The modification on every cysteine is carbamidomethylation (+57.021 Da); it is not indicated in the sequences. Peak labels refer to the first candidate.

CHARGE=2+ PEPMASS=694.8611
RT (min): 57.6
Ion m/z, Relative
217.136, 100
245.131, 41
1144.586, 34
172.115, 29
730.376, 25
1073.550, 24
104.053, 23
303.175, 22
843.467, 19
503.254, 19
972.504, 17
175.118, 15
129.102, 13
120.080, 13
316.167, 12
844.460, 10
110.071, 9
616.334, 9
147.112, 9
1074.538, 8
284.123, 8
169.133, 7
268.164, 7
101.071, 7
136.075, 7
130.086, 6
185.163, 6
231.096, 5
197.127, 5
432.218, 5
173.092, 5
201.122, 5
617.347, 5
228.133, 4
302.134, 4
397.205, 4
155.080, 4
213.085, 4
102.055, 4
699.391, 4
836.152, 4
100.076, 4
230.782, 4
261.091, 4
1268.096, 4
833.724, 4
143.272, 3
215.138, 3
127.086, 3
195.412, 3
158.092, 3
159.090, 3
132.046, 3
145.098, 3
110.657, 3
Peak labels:
  175.118 y1 +R
  303.175 y2 +Q
  432.218 y3 +E
  503.254 y4 +A
  616.334 y5 +L
  730.376 y6 +N
  843.467 y7 +L
  972.504 y8 +E
  1073.550 y9 +T
  1144.586 y10 +A
  245.131 b2 +ML
  316.167 b3 +A
  158.092 y1-17
  217.136 a2
  145.098 int(AT-28)
  155.080 int(AT-18)
  173.092 int(AT)
  213.085 int(TE-18)
  228.133 int(LN)
  231.096 int(TE)
  284.123 int(ATE-18)
  302.134 int(ATE)
  101.071 imm(Q)
  102.055 imm(E)
  104.053 imm(M)
Candidates, best first:
#1 MLATELNLAEQR, firm, 99%
Theoretical neutral mass: 1387.7129 Da
Explained intensity: 69%
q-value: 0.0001
Protein: histidine kinase (NITMOv2_3271, A0A0K2GFN3)
Position in protein: 1240-1251
Protein's organism: Nitrospira moscoviensis
Neutral mass: 1387.708 Da
Order not shown by the fragments: M1-L2

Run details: Species: Nitrospira moscoviensis. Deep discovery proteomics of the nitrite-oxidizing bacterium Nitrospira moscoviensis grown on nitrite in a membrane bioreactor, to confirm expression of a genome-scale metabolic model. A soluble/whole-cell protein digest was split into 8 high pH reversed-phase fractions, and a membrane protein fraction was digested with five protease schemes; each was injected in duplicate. Recorded for this sample: run type: fraction series; strain: M-1; genome: NZ_CP011801.1; material: cells; medium: NOB mineral salts medium with nitrite; setting: membrane bioreactor, steady state; extract: soluble protein fraction, high pH reversed-phase fractionated; fraction: high pH fraction 4. Protein cleavage by trypsin. Tandem mass spectra were obtained on Q Exactive.